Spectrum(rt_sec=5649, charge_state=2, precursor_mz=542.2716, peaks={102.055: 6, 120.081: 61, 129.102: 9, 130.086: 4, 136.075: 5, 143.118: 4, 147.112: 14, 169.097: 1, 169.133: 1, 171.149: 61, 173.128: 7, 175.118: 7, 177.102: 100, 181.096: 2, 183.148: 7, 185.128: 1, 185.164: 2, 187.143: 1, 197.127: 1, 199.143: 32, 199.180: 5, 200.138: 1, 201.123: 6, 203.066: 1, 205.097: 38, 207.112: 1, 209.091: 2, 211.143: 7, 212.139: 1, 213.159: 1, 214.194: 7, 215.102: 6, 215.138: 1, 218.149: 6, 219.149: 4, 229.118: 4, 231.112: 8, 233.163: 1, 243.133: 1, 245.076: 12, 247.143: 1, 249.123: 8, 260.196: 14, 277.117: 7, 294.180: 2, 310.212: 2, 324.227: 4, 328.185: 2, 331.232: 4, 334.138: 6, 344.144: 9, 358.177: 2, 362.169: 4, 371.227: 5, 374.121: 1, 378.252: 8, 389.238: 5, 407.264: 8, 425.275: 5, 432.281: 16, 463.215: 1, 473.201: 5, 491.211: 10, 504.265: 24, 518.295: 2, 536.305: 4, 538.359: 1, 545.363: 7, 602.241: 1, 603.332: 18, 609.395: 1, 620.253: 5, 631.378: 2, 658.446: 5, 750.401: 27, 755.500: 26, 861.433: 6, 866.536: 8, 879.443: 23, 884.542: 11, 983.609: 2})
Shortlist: {"GFEFVDEIK": "99%"}
Molecular formula: C51H74N10O16 | Calculated monoisotopic mass: 1082.5284 Da | Matched intensity: 57% | Cleavages seen: 7 of 8 | Precursor neutral mass: 1082.529 Da
Assigned peaks: 177.10 a2+, 120.08 imm. F, 205.10 b2+, 750.40 y6+, 504.27 y4+, 879.44 y7+, 603.33 y5+, 260.20 y2+, 147.11 y1+, 245.08 internal DE, 491.21 internal EFVD, 344.14 internal VDE, 129.10 y1-H2O+, 249.12 internal FE-CO, 277.12 internal FE, 215.10 internal VD, 102.06 imm. E, 334.14 b3+, 861.43 y7-H2O+, 389.24 y3+, 371.23 y3-H2O+, 219.15 internal FV-CO, 362.17 internal FVD, 130.09 y1-NH3+, 247.14 internal FV, 243.13 internal EI, 215.14 internal EI-CO
Another precursor seems to contribute: VVEPLITLAK, 2+, precursor 541.84. Ions: 199.14 b2+, 218.15 y2+, 328.19 b3+, 331.23 y3+, 432.28 y4+, 545.36 y5+, 658.45 y6+, 755.50 y7+, 884.54 y8+, 983.61 y9+

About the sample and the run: Proteins were proteolysed with trypsin. Instrument of acquisition: Q Exactive HF.